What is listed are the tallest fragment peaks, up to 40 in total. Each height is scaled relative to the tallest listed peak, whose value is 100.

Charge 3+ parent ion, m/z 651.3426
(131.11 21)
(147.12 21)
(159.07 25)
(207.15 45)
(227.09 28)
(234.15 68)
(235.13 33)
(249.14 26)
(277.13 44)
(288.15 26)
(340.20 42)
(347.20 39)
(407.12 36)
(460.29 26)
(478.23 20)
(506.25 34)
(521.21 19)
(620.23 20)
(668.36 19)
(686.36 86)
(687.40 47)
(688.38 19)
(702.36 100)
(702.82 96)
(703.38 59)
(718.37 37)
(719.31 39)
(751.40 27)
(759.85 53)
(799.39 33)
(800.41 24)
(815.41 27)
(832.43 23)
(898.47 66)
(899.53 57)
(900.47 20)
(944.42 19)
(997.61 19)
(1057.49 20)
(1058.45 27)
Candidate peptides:
1. YEHHLTLLQELADKEI	uncertain
Observed mass: 1951.006 Da
Matched peaks:
ion	m/z
b2^2	147.12
y5^2	288.15
b11^3	460.29
y9	1058.45

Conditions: The sample is from Trichodesmium erythraeum IMS101. The sample: strain: IMS101. The digest was prepared with trypsin. Instrument used: Orbitrap Fusion. Expect fragment mass errors of up to 0.5 m/z.